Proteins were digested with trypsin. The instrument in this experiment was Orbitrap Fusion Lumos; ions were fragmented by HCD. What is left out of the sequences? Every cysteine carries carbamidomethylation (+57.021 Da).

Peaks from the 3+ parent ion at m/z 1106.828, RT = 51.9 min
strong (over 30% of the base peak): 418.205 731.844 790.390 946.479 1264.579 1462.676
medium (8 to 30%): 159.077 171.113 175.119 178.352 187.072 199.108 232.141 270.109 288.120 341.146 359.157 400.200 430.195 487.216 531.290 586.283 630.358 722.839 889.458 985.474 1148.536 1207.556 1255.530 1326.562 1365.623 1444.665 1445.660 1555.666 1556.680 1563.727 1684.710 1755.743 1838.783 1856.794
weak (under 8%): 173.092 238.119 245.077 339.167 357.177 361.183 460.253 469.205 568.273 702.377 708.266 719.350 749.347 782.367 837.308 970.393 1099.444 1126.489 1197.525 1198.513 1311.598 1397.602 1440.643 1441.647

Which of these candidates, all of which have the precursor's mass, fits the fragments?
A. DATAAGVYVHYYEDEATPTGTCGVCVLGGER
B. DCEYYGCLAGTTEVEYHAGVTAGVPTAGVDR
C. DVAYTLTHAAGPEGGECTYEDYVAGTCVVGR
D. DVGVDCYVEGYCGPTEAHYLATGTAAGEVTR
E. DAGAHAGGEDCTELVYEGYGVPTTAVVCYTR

Select A (DATAAGVYVHYYEDEATPTGTCGVCVLGGER). Matched ions (b and y): 30 for A, 1 for B, 2 for C, 1 for D and 3 for E.

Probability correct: 99%
Identified fragments:
m/z 1462.676: y14+
m/z 790.390: y7+
m/z 731.844: y14++
m/z 946.479: y9+
m/z 418.205: y4+
m/z 1264.579: y12+
m/z 531.290: y5+
m/z 270.109: b3-H2O+
m/z 341.146: b4-H2O+
m/z 1365.623: y13+
m/z 288.120: b3+
m/z 1207.556: y11+
m/z 1445.660: y14-NH3+
m/z 985.474: b10+
m/z 1148.536: b11+
m/z 175.119: y1+
m/z 1444.665: y14-H2O+
m/z 1838.783: b17-H2O+
m/z 359.157: b4+
m/z 199.108: int. TP
m/z 630.358: y6+
m/z 187.072: b2+
m/z 171.113: int. LG
m/z 1755.743: b16+
m/z 400.200: int. YVH
m/z 487.216: b6+
m/z 889.458: y8+
m/z 1856.794: b17+
m/z 722.839: y14-H2O++
m/z 1563.727: y15+
m/z 1684.710: b15+
m/z 1556.680: b14+ iso1
m/z 586.283: b7+
m/z 430.195: b5+
m/z 159.077: a2+
m/z 1555.666: b14+
m/z 1311.598: b12+
m/z 1441.647: b13+ iso1
m/z 357.177: int. TPTG
m/z 361.183: y3+
m/z 782.367: y15++
m/z 568.273: b7-H2O+
m/z 749.347: b8+
m/z 173.092: int. AT
m/z 245.077: int. ED
m/z 1440.643: b13+
m/z 469.205: b6-H2O+